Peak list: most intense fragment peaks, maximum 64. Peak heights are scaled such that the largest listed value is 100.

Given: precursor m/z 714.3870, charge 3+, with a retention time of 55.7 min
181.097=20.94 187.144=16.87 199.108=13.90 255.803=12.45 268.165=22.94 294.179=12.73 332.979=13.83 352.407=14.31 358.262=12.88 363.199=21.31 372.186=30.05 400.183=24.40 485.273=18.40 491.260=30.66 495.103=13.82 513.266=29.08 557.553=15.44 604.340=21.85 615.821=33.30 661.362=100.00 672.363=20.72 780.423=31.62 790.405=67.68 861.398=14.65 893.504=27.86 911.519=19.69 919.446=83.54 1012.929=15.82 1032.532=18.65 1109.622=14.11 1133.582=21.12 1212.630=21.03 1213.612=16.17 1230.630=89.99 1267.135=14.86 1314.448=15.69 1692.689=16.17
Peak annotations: 181.097 [PT-H2O internal] | 199.108 [PT internal] | 363.199 [y3] | 372.186 [a5] | 400.183 [b5] | 485.273 [a6] | 491.260 [y4] | 513.266 [b6] | 604.340 [y5] | 615.821 [y11 2+] | 661.362 [y6] | 672.363 [y12 2+] | 780.423 [b9-H2O] | 790.405 [y7] | 893.504 [b10-H2O] | 911.519 [b10] | 919.446 [y8] | 1032.532 [y9] | 1109.622 [b12] | 1133.582 [y10] | 1212.630 [y11-H2O] | 1213.612 [y11-NH3] | 1230.630 [y11]
Rank 1: AGDGVLATLLPTLEEGLQTSR
Conf.: 99%
Formula: C92H157N25O33
Monoisotopic mass: 2140.1376 Da
Explained intensity: 79%
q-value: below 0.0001
Source protein: Ribosomal protein L19 (CTHT_0047080, G0S9T3)
Species: Chaetomium thermophilum
Neutral mass: 2140.139 Da
Residues whose order the peaks leave open: A1-V5, A7-L9, T19-R21

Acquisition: Species: Thermochaetoides thermophila. The protease here was trypsin. The spectra come from Orbitrap Fusion Lumos, and fragmentation was by HCD.